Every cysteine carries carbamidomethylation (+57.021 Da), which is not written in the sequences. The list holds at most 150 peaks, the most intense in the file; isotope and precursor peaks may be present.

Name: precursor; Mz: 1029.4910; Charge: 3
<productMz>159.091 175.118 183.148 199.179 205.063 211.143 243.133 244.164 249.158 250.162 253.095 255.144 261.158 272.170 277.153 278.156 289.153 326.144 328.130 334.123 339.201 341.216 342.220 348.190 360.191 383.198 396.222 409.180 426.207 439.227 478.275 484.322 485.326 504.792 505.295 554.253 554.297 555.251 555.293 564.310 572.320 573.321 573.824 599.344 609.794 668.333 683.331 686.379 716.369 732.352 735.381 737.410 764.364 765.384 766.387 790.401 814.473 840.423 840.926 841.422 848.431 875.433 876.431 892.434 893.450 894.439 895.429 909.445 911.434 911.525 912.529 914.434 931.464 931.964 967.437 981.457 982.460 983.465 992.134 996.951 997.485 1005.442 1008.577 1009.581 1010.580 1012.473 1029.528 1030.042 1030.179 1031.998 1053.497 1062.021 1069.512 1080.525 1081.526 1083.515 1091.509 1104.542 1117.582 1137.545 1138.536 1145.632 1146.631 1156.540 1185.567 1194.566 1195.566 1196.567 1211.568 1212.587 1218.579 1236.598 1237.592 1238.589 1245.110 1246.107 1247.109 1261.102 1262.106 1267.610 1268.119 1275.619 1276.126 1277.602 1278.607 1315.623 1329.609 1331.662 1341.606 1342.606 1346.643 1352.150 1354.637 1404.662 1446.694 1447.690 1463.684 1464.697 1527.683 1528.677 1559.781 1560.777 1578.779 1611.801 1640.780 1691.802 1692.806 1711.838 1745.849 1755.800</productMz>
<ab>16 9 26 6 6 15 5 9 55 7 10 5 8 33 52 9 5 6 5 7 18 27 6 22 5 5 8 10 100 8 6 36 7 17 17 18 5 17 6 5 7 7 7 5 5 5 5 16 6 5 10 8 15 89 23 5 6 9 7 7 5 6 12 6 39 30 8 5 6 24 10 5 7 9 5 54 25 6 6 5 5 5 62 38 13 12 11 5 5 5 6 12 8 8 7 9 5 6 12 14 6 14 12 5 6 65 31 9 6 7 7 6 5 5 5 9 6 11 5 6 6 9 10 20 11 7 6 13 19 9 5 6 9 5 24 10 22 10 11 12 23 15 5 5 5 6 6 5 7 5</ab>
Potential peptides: {"KLMAQYGTPNNIDIWM[Oxidation]GGVSEPLEPN[Ammonia-loss]GR": "70%"}
Measured neutral mass: 3085.451 Da
Marked peaks: 175.118 y1; 426.207 y4; 668.333 y6; 765.384 y7; 383.198 y7(2+); 981.457 y9; 1080.525 y10; 1137.545 y11; 1194.566 y12; 1341.606 y13; 1527.683 y14; 1640.780 y15; 1755.800 y16; 572.320 b5; 735.381 b6; 893.450 b8; 1104.542 b10; 1218.579 b11; 609.794 b11(2+); 1331.662 b12; 1446.694 b13; 1559.781 b14; 1745.849 b15; 1053.497 b19(2+); 409.180 y4-NH3; 1277.602 y13-CH4SO; 1463.684 y14-CH4SO; 1691.802 y16-CH4SO; 555.293 b5-NH3; 875.433 b8-H2O; 876.431 b8-NH3; 183.148 internal-PL-CO; 205.063 internal-M[Oxidation]G; 211.143 internal-PL; 243.133 internal-LE; 326.144 internal-PNN; 334.123 internal-WM[Oxidation]; 439.227 internal-PNNI; 554.253 internal-PNNID; 159.091 immonium W; 766.387 y7 M+1; 982.460 y9 M+1; 983.465 y9 M+2; 1081.526 y10 M+1; 1195.566 y12 M+1; 1196.567 y12 M+2; 1278.607 y13-CH4SO M+1; 1342.606 y13 M+1; 1447.690 b13 M+1; 1464.697 y14-CH4SO M+1; 1528.677 y14 M+1; 1560.777 b14 M+1; 1692.806 y16-CH4SO M+1

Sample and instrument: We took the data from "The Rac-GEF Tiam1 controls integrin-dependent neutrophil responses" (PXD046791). This one is from Mus musculus. Sample details: material: neutrophils; treatment: fMLP; bait GST-Rac1-G15A; extract: GST-Rac1-G15A pull-down, high-pH reversed-phase fractions. Proteins were cut into peptides with trypsin. How were the spectra acquired? On Orbitrap Fusion Lumos, using HCD.